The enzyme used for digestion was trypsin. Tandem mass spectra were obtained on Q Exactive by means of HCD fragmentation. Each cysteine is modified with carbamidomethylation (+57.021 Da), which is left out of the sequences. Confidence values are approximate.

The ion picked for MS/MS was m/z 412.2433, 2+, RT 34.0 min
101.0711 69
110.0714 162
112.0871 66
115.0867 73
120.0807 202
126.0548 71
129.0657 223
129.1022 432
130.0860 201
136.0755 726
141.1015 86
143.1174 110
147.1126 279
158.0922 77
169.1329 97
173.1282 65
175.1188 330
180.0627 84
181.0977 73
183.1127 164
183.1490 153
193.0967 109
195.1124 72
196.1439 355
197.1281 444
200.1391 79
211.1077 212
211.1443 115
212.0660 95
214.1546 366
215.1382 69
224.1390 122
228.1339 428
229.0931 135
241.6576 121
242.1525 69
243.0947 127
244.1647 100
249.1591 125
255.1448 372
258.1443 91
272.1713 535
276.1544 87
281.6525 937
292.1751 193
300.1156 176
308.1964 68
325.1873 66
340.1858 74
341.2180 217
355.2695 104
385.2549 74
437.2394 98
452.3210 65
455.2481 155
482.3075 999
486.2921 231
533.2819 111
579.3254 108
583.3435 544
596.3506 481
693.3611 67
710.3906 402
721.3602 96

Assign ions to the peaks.
- y1 +R, 175.1188
- y2 +P, 272.1713
- y3 +I, 385.2549
- y4 +P, 482.3075
- y4^2+, 241.6576
- y5 +N, 596.3506
- y6 +N, 710.3906
- b2 +IN, 228.1339
- y1-NH3, 158.0922
- y2-NH3, 255.1448
- y5-NH3, 579.3254
- y6-NH3, 693.3611
- b2-NH3, 211.1077
- a2, 200.1391
- int(PIP), 308.1964
- int(NPI), 325.1873
- R-NH3 immonium, 112.0871

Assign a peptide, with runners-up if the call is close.
INNPIPR (99%)

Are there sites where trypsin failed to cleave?
No site was missed.

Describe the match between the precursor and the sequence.
m/z (calc) = 412.2429; error = +1.0 ppm.

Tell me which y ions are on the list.
y1, y2, y3, y4, y5 and y6.